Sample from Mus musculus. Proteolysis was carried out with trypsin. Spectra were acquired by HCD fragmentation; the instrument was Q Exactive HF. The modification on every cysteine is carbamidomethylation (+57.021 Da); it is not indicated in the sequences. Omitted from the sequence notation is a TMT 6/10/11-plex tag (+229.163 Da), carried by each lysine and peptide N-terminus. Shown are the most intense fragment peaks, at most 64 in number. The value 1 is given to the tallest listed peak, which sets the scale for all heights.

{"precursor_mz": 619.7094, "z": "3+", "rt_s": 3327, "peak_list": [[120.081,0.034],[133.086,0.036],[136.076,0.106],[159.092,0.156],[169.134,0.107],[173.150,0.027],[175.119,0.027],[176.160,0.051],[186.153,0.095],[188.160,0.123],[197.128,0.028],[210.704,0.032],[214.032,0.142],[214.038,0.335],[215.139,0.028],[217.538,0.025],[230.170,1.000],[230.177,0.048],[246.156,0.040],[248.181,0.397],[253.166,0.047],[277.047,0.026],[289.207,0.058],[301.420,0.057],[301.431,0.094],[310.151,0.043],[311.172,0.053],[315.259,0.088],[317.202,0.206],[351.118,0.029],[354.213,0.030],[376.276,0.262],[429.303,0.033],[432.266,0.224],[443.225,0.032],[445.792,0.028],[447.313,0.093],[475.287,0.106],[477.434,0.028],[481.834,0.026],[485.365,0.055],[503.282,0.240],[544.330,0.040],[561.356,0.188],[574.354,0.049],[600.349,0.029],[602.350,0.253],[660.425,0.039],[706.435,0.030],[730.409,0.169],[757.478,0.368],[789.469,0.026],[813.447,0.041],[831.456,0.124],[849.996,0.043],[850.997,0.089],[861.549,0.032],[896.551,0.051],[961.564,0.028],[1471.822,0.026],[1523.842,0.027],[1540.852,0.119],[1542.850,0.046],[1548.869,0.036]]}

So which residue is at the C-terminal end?
That is lysine (K).

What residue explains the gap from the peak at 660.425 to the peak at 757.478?
Observed 97.053, residue mass 97.053, matched to proline (P).

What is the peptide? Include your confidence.
SWVQTLRPVNAK 99%

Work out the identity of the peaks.
376.28: y(1), 447.31: y(2), 561.36: y(3), 660.43: y(4), 757.48: y(5), 317.20: b(1), 503.28: b(2), 602.35: b(3), 730.41: b(4), 831.46: b(5), 429.30: y(2)-18, 544.33: y(3)-17, 896.55: y(6)-17, 813.45: b(5)-18, 289.21: a(1), 475.29: a(2), 574.35: a(3), 311.17: int(PVN), 159.09: imm(W), 230.17: whole tag

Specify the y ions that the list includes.
y1, y2, y3, y4 and y5.

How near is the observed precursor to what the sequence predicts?
Theoretical m/z 619.7085; mass error +1.4 ppm.

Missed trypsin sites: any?
Missed cleavages: none.

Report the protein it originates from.
Tripeptidyl-peptidase 2 (Tpp2, Q64514), residues 792 to 803.